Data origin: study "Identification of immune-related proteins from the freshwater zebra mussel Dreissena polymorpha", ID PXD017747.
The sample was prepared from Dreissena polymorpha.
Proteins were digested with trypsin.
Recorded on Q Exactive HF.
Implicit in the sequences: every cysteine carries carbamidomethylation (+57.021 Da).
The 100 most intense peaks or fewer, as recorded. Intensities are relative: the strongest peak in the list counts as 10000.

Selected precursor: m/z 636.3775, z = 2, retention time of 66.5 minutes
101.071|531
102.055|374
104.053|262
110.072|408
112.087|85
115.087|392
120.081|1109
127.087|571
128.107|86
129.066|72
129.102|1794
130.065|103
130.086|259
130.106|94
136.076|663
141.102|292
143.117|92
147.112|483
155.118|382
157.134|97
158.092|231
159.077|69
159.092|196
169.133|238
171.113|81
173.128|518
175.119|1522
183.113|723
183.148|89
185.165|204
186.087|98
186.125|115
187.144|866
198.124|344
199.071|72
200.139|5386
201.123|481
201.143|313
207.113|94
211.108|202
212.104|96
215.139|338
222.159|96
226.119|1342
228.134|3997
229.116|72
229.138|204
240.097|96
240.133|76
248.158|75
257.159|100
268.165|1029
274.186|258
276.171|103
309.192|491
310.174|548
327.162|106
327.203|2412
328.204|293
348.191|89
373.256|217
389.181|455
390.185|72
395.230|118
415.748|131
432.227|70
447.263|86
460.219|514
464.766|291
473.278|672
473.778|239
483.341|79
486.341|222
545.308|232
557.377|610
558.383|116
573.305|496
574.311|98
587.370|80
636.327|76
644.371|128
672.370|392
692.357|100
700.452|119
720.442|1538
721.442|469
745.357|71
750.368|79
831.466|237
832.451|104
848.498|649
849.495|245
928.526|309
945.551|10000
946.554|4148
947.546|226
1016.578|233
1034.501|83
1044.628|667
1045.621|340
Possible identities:
- NLVPQYALVVR: 99%
PTMs: none
Precursor error: +0.5 ppm
Stretches of unproven order: N1-L2
Assigned peaks:
m/z 945.551: y8
m/z 200.139: a2
m/z 946.554: y8 isotope
m/z 228.134: b2
m/z 327.203: b3
m/z 720.442: y6
m/z 175.119: y1
m/z 226.119: internal-PQ
m/z 473.278: y8^2+
m/z 1044.628: y9
m/z 136.076: immonium Y
m/z 848.498: y7
m/z 557.377: y5
m/z 310.174: b3-NH3
m/z 101.071: immonium Q
m/z 460.219: internal-PQYA
m/z 573.305: internal-PQYAL
m/z 309.192: b3-H2O
m/z 721.442: y6 isotope
m/z 389.181: internal-PQY
m/z 672.370: internal-PQYALV
m/z 198.124: internal-PQ-CO
m/z 201.143: a2 isotope
m/z 928.526: y8-NH3
m/z 328.204: b3 isotope
m/z 464.766: y8-NH3^2+
m/z 274.186: y2
m/z 849.495: y7 isotope
m/z 473.778: y8^2+ isotope
m/z 831.466: y7-NH3
m/z 158.092: y1-NH3
m/z 486.341: y4
m/z 373.256: y3
m/z 229.138: b2 isotope
m/z 211.108: b2-NH3
m/z 558.383: y5 isotope
m/z 257.159: y2-NH3
m/z 574.311: internal-PQYAL isotope
m/z 348.191: internal-YAL
m/z 447.263: internal-YALV
m/z 112.087: immonium R-NH3
m/z 390.185: internal-PQY isotope